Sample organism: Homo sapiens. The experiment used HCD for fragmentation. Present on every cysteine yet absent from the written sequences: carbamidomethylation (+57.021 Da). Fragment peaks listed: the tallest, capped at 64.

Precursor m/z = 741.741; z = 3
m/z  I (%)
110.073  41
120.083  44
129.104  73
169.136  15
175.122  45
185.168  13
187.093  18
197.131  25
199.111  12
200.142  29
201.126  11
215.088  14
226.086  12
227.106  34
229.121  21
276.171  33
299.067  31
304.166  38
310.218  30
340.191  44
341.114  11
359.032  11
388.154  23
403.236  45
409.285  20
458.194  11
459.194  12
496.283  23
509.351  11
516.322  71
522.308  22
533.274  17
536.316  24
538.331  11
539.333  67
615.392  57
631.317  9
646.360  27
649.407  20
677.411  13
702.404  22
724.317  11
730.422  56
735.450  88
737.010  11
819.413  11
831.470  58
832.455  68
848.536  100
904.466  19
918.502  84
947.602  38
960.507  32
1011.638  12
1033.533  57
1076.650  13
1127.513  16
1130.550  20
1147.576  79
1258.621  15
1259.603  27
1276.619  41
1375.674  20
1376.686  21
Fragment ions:
  848.536 b8+
  735.450 b7+
  918.502 y8+
  1147.576 y10+
  516.322 y4+
  831.470 y7+
  615.392 y5+
  1033.533 y9+
  730.422 y6+
  403.236 y3+
  175.122 y1+
  340.191 int(PEI)
  1276.619 y11+
  304.166 y2+
  947.602 b9+
  227.106 int(PE)
  310.218 int(IPV)
  200.142 b2+
  1259.603 y11-NH3+
  197.131 int(PV)
  536.316 int(PEIPV)
  229.121 int(VE)
  1130.550 y10-NH3+
  409.285 int(PVIV)
  169.136 int(PV-CO)
  1076.650 b10+
  199.111 int(PE-CO)
  458.194 int(VENN[Deamidated])
  201.126 int(VE-CO)
  538.331 int(PVIVE)
Rank 1: AKPEIPVIVENN[Deamidated]STDVLVER (95%)
PTMs: deamidation on N12
Molecular formula: C97H163N25O34
Matched intensity: 60%
Cleavages seen: 14 of 19
Protein's organism: Homo sapiens
Residues whose order the peaks leave open: A1-K2, P3-V7